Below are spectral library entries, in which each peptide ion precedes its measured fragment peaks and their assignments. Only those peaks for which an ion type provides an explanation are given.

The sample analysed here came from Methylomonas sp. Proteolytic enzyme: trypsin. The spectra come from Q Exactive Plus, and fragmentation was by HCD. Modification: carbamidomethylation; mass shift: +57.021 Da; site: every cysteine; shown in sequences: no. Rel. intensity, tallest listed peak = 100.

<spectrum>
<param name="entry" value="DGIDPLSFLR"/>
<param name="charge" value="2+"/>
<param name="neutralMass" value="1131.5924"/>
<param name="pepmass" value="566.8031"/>
<mz_array>120.081 143.118 145.061 158.093 171.113 173.056 175.119 183.149 185.092 201.124 211.144 213.087 229.118 233.166 235.107 258.145 261.161 268.130 271.176 280.166 286.140 288.204 298.176 326.173 348.193 357.720 366.724 383.158 401.168 418.249 435.272 445.245 505.276 522.304 558.332 635.388 714.431 715.418 732.440 829.455 830.442 847.468</mz_array>
<intensity_array>5 5 5 2 3 7 14 9 3 3 4 2 6 1 3 9 1 4 4 1 8 3 4 2 1 1 8 1 2 2 5 2 2 23 2 12 3 5 100 2 2 24</intensity_array>
<ion>"immonium F" "GI-CO internal" "a_2" "y_1-NH3" "GI internal" "b_2" "y_1" "PL-CO internal" "DP-CO internal" "LS internal" "PL internal" "DP internal" "ID internal" "FL-CO internal" "SF internal" "a_3" "FL internal" "b_3-H2O" "y_2-NH3" "PLS-H2O internal" "b_3" "y_2" "PLS internal" "IDP internal" "LSF internal" "y_6-H2O++" "y_6++" "b_4-H2O" "b_4" "y_3-NH3" "y_3" "PLSF internal" "y_4-NH3" "y_4" "PLSFL internal" "y_5" "y_6-H2O" "y_6-NH3" "y_6" "y_7-H2O" "y_7-NH3" "y_7"</ion>
</spectrum>
P(correct): 99%

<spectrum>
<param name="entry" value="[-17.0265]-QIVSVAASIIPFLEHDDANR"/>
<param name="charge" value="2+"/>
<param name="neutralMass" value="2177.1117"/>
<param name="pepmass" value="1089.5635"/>
<mz_array>110.072 159.113 169.097 175.119 187.108 197.128 201.123 212.103 230.113 245.129 258.145 296.197 324.192 329.182 360.199 383.228 393.213 411.223 475.226 482.298 492.281 510.292 563.319 581.329 590.252 607.282 652.366 663.825 664.332 721.387 727.311 834.476 856.353 969.436 1116.503 1195.553 1196.538 1213.559 1309.626 1326.644 1439.729 1526.759 1597.798 1668.839</mz_array>
<intensity_array>7 7 10 4 7 3 2 3 2 3 6 6 32 5 23 4 50 22 19 6 70 35 3 59 6 15 19 3 4 13 17 5 10 6 5 3 7 100 3 26 10 16 13 13</intensity_array>
<ion>"immonium H" "VS-CO internal" "VS-H2O internal" "y_1" "VS internal" "a_2" "SI internal" "AAS-H2O internal" "AAS internal" "PF internal" "SVA internal" "a_3" "b_3" "SVAA internal" "y_3" "a_4" "b_4-H2O" "b_4" "y_4" "a_5" "b_5-H2O" "b_5" "b_6-H2O" "b_6" "y_5" "y_10++" "b_7" "y_11++" "y_11++ M+1" "b_8-H2O" "y_6" "b_9-H2O" "y_7" "y_8" "y_9" "y_10-H2O" "y_10-NH3" "y_10" "y_11-NH3" "y_11" "y_12" "y_13" "y_14" "y_15"</ion>
</spectrum>
P(correct): 99%

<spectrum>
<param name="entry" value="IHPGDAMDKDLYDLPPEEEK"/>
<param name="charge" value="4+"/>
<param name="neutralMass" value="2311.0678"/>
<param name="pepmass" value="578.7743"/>
<mz_array>102.055 104.053 110.072 129.102 130.087 136.076 147.113 199.108 201.124 223.155 227.103 229.118 251.150 258.145 259.092 270.108 276.155 316.149 324.155 341.145 356.144 364.677 387.188 405.196 453.198 472.184 485.187 516.231 534.241 540.742 582.240 587.211 591.292 597.285 631.293 710.333 722.329 728.346</mz_array>
<intensity_array>5 7 38 22 8 37 12 10 10 21 17 4 100 10 5 9 10 6 6 11 16 44 14 8 12 5 12 5 9 5 8 14 7 6 77 6 4 70</intensity_array>
<ion>"immonium E" "immonium M" "immonium H" "y_1-H2O" "y_1-NH3" "immonium Y" "y_1" "PE-CO internal" "DL-CO internal" "a_2" "PE internal" "DL internal" "b_2" "y_2-H2O" "EE internal" "PGD internal" "y_2" "y_5++" "PPE internal" "PGDA internal" "PEE internal" "y_6++" "y_3-H2O" "y_3" "PPEE internal" "PGDAM internal" "PEEE internal" "y_4-H2O" "y_4" "b_10++" "PPEEE internal" "PGDAMD internal" "b_6" "b_11++" "y_5" "y_6-H2O" "b_7" "y_6"</ion>
</spectrum>
P(correct): 99%

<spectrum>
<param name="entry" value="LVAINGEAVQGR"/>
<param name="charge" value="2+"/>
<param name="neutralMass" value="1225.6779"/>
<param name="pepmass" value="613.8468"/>
<mz_array>101.072 102.056 112.088 143.118 157.134 158.093 171.113 175.119 185.129 185.165 200.141 213.160 228.135 232.141 284.197 299.171 343.172 360.200 459.267 530.305 659.349 716.369 813.386 830.413 943.494 997.514 1014.535</mz_array>
<intensity_array>18 10 7 34 42 11 16 38 19 100 7 85 10 12 50 9 8 12 12 34 12 42 19 91 26 8 61</intensity_array>
<ion>"immonium Q" "immonium E" "immonium R-NH3" "VA-CO internal" "AI-CO internal" "y_1-NH3" "VA internal" "y_1" "AI internal" "a_2" "IN-CO internal" "b_2" "IN internal" "y_2" "b_3" "AIN internal" "y_3-NH3" "y_3" "y_4" "y_5" "y_6" "y_7" "y_8-NH3" "y_8" "y_9" "y_10-NH3" "y_10"</ion>
</spectrum>
P(correct): 99%